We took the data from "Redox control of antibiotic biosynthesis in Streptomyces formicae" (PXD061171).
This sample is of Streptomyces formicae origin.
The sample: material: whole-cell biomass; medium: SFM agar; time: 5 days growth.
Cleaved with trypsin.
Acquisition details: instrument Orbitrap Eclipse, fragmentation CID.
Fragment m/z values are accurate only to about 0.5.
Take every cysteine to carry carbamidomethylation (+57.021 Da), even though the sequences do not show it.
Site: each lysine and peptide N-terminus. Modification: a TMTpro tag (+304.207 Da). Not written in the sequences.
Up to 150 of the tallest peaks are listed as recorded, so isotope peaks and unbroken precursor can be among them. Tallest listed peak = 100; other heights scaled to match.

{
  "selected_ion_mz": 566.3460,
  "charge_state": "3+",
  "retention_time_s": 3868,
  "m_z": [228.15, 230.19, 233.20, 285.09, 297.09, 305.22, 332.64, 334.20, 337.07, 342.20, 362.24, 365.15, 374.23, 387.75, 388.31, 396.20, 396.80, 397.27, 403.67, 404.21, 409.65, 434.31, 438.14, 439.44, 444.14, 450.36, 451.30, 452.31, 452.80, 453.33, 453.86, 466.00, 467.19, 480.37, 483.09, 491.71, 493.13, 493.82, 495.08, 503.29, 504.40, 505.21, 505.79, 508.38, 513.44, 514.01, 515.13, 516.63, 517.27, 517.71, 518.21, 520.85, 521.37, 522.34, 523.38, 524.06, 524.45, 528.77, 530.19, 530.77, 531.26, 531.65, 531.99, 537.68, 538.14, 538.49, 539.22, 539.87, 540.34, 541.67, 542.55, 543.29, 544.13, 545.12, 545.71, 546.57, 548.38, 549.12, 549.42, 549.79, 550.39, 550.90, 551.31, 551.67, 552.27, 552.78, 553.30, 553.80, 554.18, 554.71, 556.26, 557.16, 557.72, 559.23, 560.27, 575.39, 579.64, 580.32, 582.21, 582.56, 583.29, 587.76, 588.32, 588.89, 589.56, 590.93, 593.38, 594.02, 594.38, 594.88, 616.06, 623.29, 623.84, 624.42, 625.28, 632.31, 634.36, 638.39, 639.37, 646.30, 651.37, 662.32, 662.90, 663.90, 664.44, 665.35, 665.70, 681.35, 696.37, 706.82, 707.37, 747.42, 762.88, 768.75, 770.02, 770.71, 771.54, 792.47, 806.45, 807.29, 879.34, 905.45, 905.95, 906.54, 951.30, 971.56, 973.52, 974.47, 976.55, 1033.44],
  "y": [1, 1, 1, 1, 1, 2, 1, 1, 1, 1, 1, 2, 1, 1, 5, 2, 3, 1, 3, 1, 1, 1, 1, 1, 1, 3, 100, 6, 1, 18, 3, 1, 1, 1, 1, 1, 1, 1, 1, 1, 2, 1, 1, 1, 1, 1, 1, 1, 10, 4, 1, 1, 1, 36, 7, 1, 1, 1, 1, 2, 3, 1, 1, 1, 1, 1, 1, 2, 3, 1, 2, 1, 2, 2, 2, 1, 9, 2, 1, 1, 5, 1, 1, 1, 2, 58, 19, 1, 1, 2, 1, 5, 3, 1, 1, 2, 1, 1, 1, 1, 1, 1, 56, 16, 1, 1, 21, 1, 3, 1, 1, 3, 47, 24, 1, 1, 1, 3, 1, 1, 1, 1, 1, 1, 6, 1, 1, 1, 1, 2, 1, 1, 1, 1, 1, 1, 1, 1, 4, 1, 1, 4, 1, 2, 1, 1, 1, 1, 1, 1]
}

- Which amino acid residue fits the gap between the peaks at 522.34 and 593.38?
  The gap equals 71.04 and corresponds to alanine (A), which has a residue mass of 71.04.

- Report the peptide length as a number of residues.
  11 amino acid residues.

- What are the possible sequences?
    VYAPAVQAAAK [very strong]

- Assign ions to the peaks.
  - 451.30: y1
- 522.34: y2
- 593.38: y3
- 664.44: y4
- 396.80: y5^2
- 638.39: b3
- 806.45: b5
- 403.67: b5^2
- 905.45: b6
- 453.33: b6^2
- 517.27: b7^2
- 552.78: b8^2
- 588.32: b9^2
- 623.84: b10^2
- 575.39: y3-18
- 452.31: y1+i
- 523.38: y2+i
- 639.37: b3+i
- 665.35: y4+i
- 807.29: b5+i